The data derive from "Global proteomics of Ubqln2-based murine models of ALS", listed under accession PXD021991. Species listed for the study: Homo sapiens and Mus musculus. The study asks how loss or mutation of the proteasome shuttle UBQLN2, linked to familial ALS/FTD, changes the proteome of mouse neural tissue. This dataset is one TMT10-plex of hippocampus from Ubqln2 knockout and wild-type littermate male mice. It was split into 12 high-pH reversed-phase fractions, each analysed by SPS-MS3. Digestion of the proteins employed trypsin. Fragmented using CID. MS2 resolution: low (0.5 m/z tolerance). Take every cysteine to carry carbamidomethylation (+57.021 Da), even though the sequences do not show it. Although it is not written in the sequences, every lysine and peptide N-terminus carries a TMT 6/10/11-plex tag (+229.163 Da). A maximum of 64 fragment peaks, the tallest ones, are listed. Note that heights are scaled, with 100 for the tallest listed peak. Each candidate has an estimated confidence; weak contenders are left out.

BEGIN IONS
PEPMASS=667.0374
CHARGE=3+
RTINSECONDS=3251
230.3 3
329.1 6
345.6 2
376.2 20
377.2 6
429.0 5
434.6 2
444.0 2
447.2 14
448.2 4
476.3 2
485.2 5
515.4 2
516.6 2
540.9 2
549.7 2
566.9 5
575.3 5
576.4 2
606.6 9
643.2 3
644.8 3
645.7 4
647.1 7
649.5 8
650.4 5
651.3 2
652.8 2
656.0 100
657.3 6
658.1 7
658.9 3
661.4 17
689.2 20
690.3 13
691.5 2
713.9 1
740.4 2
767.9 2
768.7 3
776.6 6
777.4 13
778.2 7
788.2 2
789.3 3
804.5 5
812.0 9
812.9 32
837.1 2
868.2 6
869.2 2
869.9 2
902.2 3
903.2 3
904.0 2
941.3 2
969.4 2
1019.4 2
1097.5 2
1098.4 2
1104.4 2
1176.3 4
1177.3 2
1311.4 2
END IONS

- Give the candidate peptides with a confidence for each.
  VPGADAQTQNVNQAK 0.99

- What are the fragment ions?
  b1 = 329.1 | y1 = 376.2 | y1 13C = 377.2 | y2 = 447.2 | y2 13C = 448.2 | b8^2 = 485.2 | y3 = 575.3 | y3 13C = 576.4 | b10^2 = 606.6 | b11^2 = 656.0 | y4 = 689.2 | b6 = 740.4 | b14^2 = 812.0 | b9 = 1097.5

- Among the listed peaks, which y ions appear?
  y1, y2, y3 and y4.

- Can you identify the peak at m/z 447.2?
  The ion y2 accounts for m/z 447.2: the last 2 residues (AK), charge 1+.

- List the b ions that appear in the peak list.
  b1, b6, b8, b9, b10, b11 and b14.

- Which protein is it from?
  Melanoma-associated antigen D1 (Maged1, Q9QYH6, Mus musculus), residues 189 to 203.